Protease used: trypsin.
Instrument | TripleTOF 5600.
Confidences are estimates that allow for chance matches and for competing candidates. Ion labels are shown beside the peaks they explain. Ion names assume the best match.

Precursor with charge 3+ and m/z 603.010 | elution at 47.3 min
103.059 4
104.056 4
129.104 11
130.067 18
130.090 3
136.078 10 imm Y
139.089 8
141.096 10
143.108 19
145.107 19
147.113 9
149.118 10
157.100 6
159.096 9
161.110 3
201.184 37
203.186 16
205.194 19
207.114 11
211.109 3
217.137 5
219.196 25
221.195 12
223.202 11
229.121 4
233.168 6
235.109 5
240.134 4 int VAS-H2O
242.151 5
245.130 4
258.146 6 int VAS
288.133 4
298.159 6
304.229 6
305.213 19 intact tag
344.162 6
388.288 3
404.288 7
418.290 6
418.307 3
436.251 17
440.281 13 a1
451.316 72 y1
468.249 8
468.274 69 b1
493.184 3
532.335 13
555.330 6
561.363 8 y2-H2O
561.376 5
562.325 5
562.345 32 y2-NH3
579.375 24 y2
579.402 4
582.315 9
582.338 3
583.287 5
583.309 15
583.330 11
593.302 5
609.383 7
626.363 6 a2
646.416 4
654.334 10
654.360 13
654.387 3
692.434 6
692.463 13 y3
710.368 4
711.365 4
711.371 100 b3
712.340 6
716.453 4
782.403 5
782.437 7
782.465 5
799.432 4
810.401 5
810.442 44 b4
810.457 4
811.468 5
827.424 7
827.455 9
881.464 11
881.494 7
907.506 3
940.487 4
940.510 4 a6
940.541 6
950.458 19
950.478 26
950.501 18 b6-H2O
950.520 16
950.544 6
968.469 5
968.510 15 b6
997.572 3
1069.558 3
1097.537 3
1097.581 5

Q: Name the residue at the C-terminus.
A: Lysine (K).

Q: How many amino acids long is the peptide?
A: Length: 10 residues.

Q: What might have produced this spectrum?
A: [iTRAQ8plex]-YWGVASFLQK[iTRAQ8plex]
Confidence in the match: secure, 99%

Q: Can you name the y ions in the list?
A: y1, y2 and y3.

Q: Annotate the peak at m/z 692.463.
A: The signal at m/z 692.463 corresponds to y3, namely the last 3 residues (LQK), charge 1+.

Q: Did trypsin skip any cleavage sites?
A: None were missed.

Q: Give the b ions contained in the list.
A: b1, b3, b4 and b6.